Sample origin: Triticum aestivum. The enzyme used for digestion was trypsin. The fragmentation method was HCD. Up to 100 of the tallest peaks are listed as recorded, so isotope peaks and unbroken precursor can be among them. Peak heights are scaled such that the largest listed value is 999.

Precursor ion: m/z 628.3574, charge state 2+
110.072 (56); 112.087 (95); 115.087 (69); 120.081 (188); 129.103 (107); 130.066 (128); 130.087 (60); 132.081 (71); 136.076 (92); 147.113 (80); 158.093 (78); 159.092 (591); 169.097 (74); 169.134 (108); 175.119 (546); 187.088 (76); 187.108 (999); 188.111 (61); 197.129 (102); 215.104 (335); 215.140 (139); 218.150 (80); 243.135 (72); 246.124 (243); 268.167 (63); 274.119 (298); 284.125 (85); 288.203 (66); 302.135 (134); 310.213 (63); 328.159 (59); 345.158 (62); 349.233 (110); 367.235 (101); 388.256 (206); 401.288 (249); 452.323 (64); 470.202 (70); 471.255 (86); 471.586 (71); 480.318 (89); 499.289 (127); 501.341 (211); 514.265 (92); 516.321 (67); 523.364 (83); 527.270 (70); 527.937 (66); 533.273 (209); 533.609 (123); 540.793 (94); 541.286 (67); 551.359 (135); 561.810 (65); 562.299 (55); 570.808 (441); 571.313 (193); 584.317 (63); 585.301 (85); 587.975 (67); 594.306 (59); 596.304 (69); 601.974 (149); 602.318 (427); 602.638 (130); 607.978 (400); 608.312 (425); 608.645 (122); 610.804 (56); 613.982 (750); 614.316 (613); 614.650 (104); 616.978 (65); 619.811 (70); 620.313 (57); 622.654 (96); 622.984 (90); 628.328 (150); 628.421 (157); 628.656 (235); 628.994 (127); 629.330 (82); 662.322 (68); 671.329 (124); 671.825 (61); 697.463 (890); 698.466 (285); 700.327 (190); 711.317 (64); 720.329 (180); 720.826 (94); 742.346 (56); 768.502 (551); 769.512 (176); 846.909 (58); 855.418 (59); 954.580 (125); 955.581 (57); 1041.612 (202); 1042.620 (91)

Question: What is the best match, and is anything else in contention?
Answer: DVSWAPVLGLAK
Certainty: very high
Other candidates: none

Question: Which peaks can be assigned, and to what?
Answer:
y1-H2O+ 129.103
y1-NH3+ 130.087
y1+ 147.113
Imm-W 159.092
a2+ 187.108
a2+ 13C 188.111
b2+ 215.104
y2+ 218.150
APV internal 268.167
b3-H2O+ 284.125
b3+ 302.135
PVL internal 310.213
SWA internal 345.158
y7++ 349.233
PVLG internal 367.235
y4+ 388.256
b4-H2O+ 470.202
PVLGL internal 480.318
y5+ 501.341
PVLGLA internal 551.359
y7+ 697.463
y7+ 13C 698.466
y8+ 768.502
y8+ 13C 769.512
y9+ 954.580
y9+ 13C 955.581
y10+ 1041.612
y10+ 13C 1042.620

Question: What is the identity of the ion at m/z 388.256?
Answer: The ion y4+ accounts for m/z 388.256: the last 4 residues (GLAK), charge 1+.

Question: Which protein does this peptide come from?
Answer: Uncharacterized protein (CFC21_019287, A0A9R1J4Y9), residues 215 to 226; number of other genes with the same peptide: 3.

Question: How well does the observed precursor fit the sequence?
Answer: The error is +2.4 ppm, given a calculated m/z of 628.3559.

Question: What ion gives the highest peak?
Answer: The peak at m/z 187.108 is assigned to a2+, which represents the first 2 residues (DV), charge 1+, minus CO.